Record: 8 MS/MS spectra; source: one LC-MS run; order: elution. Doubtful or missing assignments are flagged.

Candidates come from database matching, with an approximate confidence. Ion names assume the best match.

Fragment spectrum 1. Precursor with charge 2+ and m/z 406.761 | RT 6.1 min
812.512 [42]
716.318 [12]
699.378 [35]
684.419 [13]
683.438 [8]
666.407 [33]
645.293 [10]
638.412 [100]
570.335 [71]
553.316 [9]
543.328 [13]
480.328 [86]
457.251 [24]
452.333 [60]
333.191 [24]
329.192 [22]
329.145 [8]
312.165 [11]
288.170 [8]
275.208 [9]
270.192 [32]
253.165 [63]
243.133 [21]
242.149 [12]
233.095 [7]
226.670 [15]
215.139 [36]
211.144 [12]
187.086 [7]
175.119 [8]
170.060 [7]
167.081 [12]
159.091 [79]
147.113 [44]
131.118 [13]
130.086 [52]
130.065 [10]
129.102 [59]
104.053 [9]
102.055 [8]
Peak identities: nothing assigned
Proposed sequence: unassigned

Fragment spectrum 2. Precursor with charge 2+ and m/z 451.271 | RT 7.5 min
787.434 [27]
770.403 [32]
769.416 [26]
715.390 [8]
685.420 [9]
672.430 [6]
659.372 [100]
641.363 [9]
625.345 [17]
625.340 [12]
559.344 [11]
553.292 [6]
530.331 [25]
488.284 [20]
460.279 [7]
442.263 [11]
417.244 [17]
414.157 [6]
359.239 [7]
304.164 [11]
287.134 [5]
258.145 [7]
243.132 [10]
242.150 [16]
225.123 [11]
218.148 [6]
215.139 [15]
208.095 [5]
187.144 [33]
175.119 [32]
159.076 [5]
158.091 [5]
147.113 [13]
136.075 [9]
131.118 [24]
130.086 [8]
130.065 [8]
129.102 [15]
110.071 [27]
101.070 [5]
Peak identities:
| m/z | ion |
|---|---|
| 147.113 | y1 |
| 218.148 | y2 |
| 460.279 | y4 |
| 243.132 | b2 |
| 442.263 | b4 |
| 129.102 | y1-H2O |
| 130.086 | y1-NH3 |
| 225.123 | b2-H2O |
| 553.292 | b5-H2O |
| 215.139 | a2 |
Proposed sequence: ELKAEIAK (low, 40%); QTIVELAK (very low, 30%)
More than one peptide fits the precursor and some of the fragments.

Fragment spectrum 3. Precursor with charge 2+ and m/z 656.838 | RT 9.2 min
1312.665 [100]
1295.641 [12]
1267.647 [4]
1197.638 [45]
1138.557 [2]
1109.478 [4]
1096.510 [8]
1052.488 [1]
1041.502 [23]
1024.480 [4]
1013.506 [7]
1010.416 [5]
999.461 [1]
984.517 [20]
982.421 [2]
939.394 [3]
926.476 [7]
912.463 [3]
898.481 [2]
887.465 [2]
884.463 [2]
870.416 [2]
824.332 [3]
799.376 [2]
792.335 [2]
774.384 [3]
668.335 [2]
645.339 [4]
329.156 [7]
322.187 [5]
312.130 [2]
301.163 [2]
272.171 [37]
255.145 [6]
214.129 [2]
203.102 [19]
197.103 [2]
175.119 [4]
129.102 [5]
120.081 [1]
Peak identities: nothing assigned
Proposed sequence: none found

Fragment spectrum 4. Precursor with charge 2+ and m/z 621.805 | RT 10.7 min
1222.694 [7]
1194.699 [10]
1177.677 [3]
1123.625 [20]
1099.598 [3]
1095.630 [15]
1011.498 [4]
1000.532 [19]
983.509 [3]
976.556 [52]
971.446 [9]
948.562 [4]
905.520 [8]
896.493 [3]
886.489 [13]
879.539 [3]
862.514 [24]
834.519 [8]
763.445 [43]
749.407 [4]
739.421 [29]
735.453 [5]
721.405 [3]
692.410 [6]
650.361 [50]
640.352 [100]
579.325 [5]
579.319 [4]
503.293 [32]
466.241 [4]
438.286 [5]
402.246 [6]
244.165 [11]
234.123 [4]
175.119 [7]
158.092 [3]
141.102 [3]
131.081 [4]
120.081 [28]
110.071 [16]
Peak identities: nothing assigned
Proposed sequence: not identified

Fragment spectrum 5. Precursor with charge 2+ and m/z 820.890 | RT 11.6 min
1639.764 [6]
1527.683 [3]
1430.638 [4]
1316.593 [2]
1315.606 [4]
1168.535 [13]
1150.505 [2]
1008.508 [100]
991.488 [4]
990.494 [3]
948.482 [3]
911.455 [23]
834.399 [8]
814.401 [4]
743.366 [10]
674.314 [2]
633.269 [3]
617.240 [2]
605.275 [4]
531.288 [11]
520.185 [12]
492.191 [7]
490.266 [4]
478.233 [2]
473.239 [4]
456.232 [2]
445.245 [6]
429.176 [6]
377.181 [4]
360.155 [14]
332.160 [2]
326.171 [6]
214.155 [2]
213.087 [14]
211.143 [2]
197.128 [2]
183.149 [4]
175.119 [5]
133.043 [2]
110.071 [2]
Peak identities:
| m/z | ion |
|---|---|
| 175.119 | y1 |
| 531.288 | y4 |
| 743.366 | y6 |
| 814.401 | y7 |
| 911.455 | y8 |
| 456.232 | y8++ |
| 1008.508 | y9 |
| 1168.535 | y10 |
| 1315.606 | y11 |
| 1430.638 | y12 |
| 1527.683 | y13 |
| 211.143 | b2 |
| 326.171 | b3 |
| 473.239 | b4 |
| 633.269 | b5 |
| 990.494 | y9-H2O |
| 991.488 | y9-NH3 |
| 183.149 | a2 |
| 445.245 | a4 |
| 605.275 | a5 |
| 213.087 | int. PD |
| 360.155 | int. PDF |
| 520.185 | int. PDFC(+57.02) |
| 617.240 | int. PDFC(+57.02)P |
| 133.043 | immonium C(cam) |
Proposed sequence: IPDFC(+57.02)PPAPDQIDR (fairly high, 95%)

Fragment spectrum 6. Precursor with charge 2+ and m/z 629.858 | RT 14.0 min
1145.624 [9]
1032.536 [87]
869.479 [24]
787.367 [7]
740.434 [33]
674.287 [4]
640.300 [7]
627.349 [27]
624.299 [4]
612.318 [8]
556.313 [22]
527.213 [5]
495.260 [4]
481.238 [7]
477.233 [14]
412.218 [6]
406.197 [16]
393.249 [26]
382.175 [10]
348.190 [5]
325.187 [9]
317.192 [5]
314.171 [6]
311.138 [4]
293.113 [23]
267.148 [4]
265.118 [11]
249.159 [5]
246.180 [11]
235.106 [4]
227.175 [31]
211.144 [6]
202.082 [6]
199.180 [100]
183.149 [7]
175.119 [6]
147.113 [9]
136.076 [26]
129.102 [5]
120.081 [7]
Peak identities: nothing assigned
Proposed sequence: unknown

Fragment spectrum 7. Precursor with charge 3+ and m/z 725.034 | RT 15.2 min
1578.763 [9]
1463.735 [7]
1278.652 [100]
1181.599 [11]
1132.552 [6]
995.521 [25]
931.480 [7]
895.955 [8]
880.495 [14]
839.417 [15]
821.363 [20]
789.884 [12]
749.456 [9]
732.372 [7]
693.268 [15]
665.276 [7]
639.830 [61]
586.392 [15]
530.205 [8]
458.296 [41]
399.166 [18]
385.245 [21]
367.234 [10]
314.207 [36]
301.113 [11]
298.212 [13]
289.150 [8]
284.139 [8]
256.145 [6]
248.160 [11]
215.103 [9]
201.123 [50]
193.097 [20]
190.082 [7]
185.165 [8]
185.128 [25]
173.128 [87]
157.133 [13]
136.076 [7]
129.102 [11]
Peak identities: nothing assigned
Proposed sequence: no confident match

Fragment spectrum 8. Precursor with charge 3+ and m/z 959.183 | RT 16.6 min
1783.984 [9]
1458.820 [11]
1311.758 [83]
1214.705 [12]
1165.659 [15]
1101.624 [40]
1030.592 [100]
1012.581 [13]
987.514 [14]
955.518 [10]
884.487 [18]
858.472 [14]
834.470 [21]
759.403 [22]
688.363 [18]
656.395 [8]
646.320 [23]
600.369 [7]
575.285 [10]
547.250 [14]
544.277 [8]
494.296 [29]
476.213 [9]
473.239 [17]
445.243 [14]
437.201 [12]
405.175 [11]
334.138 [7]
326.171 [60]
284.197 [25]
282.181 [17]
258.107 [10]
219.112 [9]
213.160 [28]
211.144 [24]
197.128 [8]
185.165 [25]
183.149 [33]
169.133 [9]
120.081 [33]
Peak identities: nothing assigned
Proposed sequence: none found

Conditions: Cell line proteomes, likely fractionated for deep coverage and in part stable isotope labelled; LC-MS/MS on Orbitrap Fusion Lumos; reprocessed with MaxQuant. Cleaved with trypsin. Acquisition instrument: Orbitrap Fusion Lumos.